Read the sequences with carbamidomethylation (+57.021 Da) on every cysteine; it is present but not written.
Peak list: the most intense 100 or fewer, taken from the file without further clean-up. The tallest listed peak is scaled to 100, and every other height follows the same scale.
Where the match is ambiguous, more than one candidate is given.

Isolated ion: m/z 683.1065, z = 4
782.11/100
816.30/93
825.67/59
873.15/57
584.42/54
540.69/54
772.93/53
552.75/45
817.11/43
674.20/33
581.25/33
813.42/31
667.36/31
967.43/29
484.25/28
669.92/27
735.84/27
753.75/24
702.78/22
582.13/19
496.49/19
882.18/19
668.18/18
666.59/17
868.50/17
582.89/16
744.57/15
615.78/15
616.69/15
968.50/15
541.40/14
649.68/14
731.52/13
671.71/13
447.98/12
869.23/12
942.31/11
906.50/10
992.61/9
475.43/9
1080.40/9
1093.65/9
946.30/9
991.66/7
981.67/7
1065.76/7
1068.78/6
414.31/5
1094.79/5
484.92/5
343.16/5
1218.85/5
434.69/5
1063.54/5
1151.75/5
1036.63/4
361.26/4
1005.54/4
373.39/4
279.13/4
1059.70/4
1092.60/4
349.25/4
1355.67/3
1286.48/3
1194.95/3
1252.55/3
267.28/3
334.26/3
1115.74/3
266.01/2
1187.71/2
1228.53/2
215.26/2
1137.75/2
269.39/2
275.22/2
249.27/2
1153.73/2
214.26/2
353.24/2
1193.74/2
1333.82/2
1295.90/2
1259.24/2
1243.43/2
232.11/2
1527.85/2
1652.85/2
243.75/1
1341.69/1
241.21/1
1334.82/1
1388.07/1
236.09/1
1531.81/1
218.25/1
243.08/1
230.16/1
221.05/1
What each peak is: y8++ (447.98); y9 (991.66); y9++ (496.49); y10++ (552.75); y11++ (581.25); y13 (1333.82); y13++ (667.36); y14++ (702.78); y15++ (753.75); y16++ (782.11); y17++ (825.67); y18++ (882.18); b3 (414.31); b7 (868.50); b7++ (434.69); b8 (967.43); b8++ (484.25); b9 (1080.40); b9++ (540.69); b10++ (584.42); b16++ (813.42); b24+++ (816.30); y2-H2O (266.01); y15-H2O++ (744.57); y18-H2O++ (873.15); y21-H2O++ (1036.63); y23+++ or y16-H2O++ (772.93); b8 M+1 (968.50); y13 M+1 (1334.82)
Best hit: EHFPEVEVISGTATAGIPHAAFIAEK(+8) (99%)
Modified residues: a heavy SILAC label on K26
Chemical formula: C118[13C]6H189N29[15N]2O38
Matched intensity: 63%
Bond coverage: 13 of 25
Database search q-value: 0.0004
Protein: Orotate phosphoribosyltransferase (pyrE, P65916)
Location: 60-85
Species: Staphylococcus aureus
Measured neutral mass: 2728.397 Da
Stretches of unproven order: E1-F3, P4-E7, T14-A15, H19-A24, E25-K26

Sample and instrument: The material is from Staphylococcus aureus subsp. aureus str. Newman. Sample conditions: strain: Newman; material: cells; medium: chemically defined medium without methionine; treatment: methionine addition after methionine deprivation; dose: 10 mM methionine. The protease used was trypsin. Fragment masses are of low resolution, good to about 0.5 m/z.